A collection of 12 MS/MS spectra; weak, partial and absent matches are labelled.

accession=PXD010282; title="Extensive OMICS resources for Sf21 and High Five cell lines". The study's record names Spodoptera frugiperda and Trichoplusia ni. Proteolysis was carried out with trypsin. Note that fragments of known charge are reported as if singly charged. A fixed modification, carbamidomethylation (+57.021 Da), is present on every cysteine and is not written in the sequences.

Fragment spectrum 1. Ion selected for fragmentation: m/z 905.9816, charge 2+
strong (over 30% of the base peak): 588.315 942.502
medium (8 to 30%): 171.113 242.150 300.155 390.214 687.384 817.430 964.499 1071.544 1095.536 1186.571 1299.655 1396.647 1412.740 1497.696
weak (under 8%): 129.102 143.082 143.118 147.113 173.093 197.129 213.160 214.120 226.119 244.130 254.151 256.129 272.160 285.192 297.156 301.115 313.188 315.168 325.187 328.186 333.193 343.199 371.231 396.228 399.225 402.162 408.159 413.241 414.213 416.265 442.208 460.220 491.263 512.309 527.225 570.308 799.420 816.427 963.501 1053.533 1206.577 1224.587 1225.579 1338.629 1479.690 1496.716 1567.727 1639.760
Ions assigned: 242.15: internal VAA, 256.13: internal PSA, 272.16: a(3), 300.16: b(3), 315.17: internal SAGV, 328.19: internal DLV, 371.23: a(4), 399.23: b(4), 416.27: y(4), 512.31: b(5), 687.38: y(7), 942.50: y(10), 1071.54: y(11), 1186.57: y(12), 1299.66: y(13), 1412.74: y(14)
Likeliest peptide: ADLVLLDEPSAGVDVAAR (98%)

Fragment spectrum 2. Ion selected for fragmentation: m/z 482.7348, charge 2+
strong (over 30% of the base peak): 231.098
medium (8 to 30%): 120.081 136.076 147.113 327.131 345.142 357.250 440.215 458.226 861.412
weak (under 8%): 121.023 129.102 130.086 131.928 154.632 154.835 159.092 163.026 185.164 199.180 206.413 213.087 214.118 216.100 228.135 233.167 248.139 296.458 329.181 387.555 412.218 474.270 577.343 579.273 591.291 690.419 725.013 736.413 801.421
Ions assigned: 136.08: Imm-Y, 213.09: b(2)-H2O, 216.10: internal TN, 228.14: internal NL, 231.10: b(2), 327.13: b(3)-H2O, 329.18: internal TNL, 345.14: b(3), 440.22: b(4)-H2O, 458.23: b(4)
Likeliest peptide: ETNLLYPD (70%)

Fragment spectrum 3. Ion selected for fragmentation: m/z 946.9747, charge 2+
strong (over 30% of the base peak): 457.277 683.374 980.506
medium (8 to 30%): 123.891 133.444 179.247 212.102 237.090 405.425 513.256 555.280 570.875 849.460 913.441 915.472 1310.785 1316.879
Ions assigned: 212.10: internal PN, 457.28: y(4), 555.28: b(5), 683.37: b(6), 913.44: y(8), 980.51: b(9)
Likeliest peptide: KPAEEKPAEPPM(ox)DPNVK (90%)

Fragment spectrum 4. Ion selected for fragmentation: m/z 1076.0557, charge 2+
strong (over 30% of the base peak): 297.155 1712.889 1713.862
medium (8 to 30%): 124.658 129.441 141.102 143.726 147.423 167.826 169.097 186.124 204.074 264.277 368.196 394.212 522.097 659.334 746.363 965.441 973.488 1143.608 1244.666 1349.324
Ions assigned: 297.16: internal PAQ, 368.20: internal APAQ, 394.21: internal PAQP, 659.33: y(6), 746.36: y(7), 973.49: y(9), 1143.61: y(11), 1244.67: y(12), 1712.89: y(17)
Likeliest peptide: AAPAQPAQATTAVVQSPANETK (90%)

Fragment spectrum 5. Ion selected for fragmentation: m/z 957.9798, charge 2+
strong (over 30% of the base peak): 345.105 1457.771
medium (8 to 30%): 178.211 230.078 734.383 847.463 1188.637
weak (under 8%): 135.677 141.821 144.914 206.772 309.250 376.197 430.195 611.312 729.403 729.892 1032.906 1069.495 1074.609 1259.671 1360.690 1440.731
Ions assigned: 230.08: b(2), 345.11: b(3), 376.20: y(3), 611.31: internal PTANNI, 729.40: y(14)(2+), 734.38: y(7), 847.46: y(8), 1074.61: y(10), 1188.64: y(11), 1259.67: y(12), 1440.73: y(14)-NH3, 1457.77: y(14)
Likeliest peptide: NDDIPTANNIIGTLSNSR (99%)

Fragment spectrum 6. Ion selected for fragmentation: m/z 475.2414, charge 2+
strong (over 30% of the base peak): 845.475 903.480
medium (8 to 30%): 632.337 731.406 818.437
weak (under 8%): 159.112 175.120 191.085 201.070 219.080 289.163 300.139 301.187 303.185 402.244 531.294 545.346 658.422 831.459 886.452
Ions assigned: 175.12: y(1), 191.09: a(2), 201.07: b(2)-H2O, 219.08: b(2), 300.14: b(3)-H2O, 402.24: y(4), 531.29: y(5), 632.34: y(6), 731.41: y(7), 818.44: y(8)
Likeliest peptide: MSVTEGGIR (99%)

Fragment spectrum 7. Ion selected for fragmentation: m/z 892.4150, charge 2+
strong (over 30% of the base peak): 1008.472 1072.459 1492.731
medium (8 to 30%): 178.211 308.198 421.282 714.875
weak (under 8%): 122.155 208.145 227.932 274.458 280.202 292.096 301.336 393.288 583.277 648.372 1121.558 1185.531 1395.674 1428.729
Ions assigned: 292.10: b(3), 308.20: internal PPI, 421.28: internal PPII, 583.28: y(5), 648.37: b(7)-CH4SO, 1072.46: y(9), 1185.53: y(10), 1395.67: y(12), 1428.73: y(13)-CH4SO, 1492.73: y(13)
Likeliest peptide: SGM(ox)PPIIPNYDTSM(ox)TK (90%)

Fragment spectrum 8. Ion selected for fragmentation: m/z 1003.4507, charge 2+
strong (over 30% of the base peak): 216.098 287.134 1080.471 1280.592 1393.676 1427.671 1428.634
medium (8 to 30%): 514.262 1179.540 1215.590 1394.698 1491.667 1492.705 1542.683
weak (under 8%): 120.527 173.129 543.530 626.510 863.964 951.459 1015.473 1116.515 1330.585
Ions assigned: 216.10: b(2), 287.13: b(3), 1015.47: y(9), 1116.52: y(10), 1491.67: y(13), 1542.68: y(14)-CH4SO
Likeliest peptide: TNALDPDYTSGFSPFAM(ox)R (90%)

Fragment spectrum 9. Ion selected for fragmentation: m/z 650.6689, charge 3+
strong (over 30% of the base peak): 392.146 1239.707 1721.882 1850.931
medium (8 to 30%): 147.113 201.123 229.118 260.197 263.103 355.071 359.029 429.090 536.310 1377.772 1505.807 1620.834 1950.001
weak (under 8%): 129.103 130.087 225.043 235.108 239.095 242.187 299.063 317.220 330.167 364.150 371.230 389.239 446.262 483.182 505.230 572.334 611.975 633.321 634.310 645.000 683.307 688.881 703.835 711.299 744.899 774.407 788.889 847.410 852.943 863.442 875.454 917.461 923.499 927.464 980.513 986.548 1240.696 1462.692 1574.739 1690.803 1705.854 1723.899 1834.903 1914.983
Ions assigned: 129.10: y(1)-H2O, 130.09: y(1)-NH3, 147.11: y(1), 201.12: a(2), 229.12: b(2), 242.19: y(2)-H2O, 260.20: y(2), 317.22: y(3), 330.17: b(3), 446.26: y(4), 483.18: internal TDEH, 645.00: precursor-NH3(3+), 688.88: y(12)(2+), 711.30: b(6), 744.90: y(13)-NH3(2+), 917.46: y(16)-NH3(2+), 986.55: y(9), 1239.71: y(11), 1505.81: y(13), 1620.83: y(14), 1690.80: b(15), 1721.88: y(15), 1850.93: y(16), 1950.00: precursor
Likeliest peptide: VETDEHPRPQTTIEGLK (99%)

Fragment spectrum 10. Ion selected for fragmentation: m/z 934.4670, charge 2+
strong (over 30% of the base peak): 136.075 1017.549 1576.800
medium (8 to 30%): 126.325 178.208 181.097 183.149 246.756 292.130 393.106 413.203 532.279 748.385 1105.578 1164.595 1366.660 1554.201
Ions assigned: 136.08: Imm-Y, 292.13: b(2), 413.20: internal PLSD, 1017.55: y(9), 1164.60: y(10), 1366.66: y(12), 1576.80: y(14)
Likeliest peptide: YQPLSDFPTALQQTMK (90%)

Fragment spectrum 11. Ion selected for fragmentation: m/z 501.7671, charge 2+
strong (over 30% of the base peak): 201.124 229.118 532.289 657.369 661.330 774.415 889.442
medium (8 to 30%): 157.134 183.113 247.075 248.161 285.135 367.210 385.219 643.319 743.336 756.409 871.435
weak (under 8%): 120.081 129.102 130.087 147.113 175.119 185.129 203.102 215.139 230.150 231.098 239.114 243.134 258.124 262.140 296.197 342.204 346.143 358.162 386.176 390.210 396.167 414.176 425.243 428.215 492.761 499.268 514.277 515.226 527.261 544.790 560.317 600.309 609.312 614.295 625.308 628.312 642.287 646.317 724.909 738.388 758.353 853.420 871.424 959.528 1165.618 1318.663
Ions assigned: 120.08: Imm-F, 129.10: y(1)-H2O, 130.09: y(1)-NH3, 147.11: y(1), 201.12: a(2), 215.14: internal LE-CO, 229.12: b(2), 230.15: y(2)-H2O, 239.11: internal HT, 243.13: internal LE, 248.16: y(2), 285.14: internal FH, 342.20: b(3), 358.16: internal DLE, 367.21: y(3)-H2O, 385.22: y(3), 396.17: internal EFH-H2O, 414.18: internal EFH, 492.76: precursor-H2O(2+), 514.28: y(4)-H2O, 515.23: internal EFHT, 527.26: internal LEFH, 532.29: y(4), 600.31: b(5)-H2O, 643.32: y(5)-H2O, 661.33: y(5), 756.41: y(6)-H2O, 774.42: y(6), 871.44: y(7)-H2O, 889.44: y(7)
Likeliest peptide: LDLEFHTK (99%)

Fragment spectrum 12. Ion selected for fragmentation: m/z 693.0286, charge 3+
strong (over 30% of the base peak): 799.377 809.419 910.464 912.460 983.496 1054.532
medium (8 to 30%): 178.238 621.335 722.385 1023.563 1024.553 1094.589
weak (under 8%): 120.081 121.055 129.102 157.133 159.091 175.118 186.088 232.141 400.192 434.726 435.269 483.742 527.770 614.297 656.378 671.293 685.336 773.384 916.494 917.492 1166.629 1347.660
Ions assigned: 120.08: Imm-F, 175.12: y(1), 186.09: internal AN, 400.19: b(7)(2+), 435.27: y(3), 483.74: b(9)-NH3(2+), 527.77: b(10)(2+), 614.30: b(5), 621.34: y(5), 685.34: b(6), 722.39: y(6), 799.38: b(7), 809.42: y(7), 910.46: y(8), 912.46: b(8), 983.50: b(9), 1023.56: y(9), 1054.53: b(10), 1094.59: y(10)
Likeliest peptide: HVFETANLAAITSTGEFLR (99%)